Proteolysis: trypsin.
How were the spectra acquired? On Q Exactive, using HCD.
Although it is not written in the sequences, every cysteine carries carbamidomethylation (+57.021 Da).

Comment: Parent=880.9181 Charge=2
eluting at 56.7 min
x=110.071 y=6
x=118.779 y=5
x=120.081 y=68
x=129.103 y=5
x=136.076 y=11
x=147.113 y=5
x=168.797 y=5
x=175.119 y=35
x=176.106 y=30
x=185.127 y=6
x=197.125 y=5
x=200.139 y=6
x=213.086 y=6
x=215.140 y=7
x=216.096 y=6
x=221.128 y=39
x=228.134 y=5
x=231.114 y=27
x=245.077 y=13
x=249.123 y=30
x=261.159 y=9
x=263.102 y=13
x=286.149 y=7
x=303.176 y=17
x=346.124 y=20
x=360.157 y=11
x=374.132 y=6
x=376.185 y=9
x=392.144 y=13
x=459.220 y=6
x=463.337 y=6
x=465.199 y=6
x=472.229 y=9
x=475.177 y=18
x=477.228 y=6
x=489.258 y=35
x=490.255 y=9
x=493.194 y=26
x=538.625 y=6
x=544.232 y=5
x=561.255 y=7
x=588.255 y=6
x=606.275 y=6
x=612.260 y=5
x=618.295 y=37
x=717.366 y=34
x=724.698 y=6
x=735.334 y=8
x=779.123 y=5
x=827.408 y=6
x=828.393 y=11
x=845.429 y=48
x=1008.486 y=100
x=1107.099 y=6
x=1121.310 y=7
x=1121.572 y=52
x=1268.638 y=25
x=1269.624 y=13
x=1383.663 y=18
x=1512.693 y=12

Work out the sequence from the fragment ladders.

In neutral form, the 2+ precursor at m/z 880.9181 has a mass of 1759.822 Da.

The y series goes from the C-terminus, and its starting value is water plus a proton (19.018):
y1 175.119: +156.101 = R
y2 303.176: +128.057 = Q
y3 489.258: +186.082 = W
y4 618.295: +129.037 = E
y5 717.366: +99.071 = V
y6 845.429: +128.063 = Q
y7 1008.486: +163.057 = Y
y8 1121.572: +113.086 = L/I
y9 1268.638: +147.066 = F
y10 1383.663: +115.025 = D
y11 1512.693: +129.030 = E
How far from the last y ion to MH+? 248.14 = a gap (could be F + T, in either order)

b series (read from the N-terminus; start 1.007, a proton):
b2 249.123: +248.116 = a gap (could be F + T, in either order)
b4 493.194: +244.071 = a gap (could be D + E, or M(+15.99) + P, in either order)

These steps get as far as [gap 248.116]EDFLYQVEWQR, leaving the gaps open. L stands for leucine or isoleucine, which have the same mass.

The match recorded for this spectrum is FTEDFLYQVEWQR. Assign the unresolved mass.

FT accounts for the 248.116 gap (calc. 248.116).
The peptide's calculated mass is 1759.821 Da.

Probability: 0.99
Annotated peaks:
ion	m/z
y1+	175.119
y2+	303.176
y3+	489.258
y4+	618.295
y5+	717.366
y6+	845.429
y7+	1008.486
y8+	1121.572
y9+	1268.638
y10+	1383.663
y11+	1512.693
b2+	249.123
b4+	493.194
y2-NH3+	286.149
y3-NH3+	472.229
y6-H2O+	827.408
y6-NH3+	828.393
b2-H2O+	231.114
b3-H2O+	360.157
b4-H2O+	475.177
b6-H2O+	735.334
a2+	221.128
a4+	465.199
internal QV-CO	200.139
internal QV	228.134
internal ED	245.077
internal FL	261.159
internal DF	263.102
internal TED	346.124
internal EDF-H2O	374.132
internal DFL	376.185
internal EDF	392.144
imm F	120.081
imm Y	136.076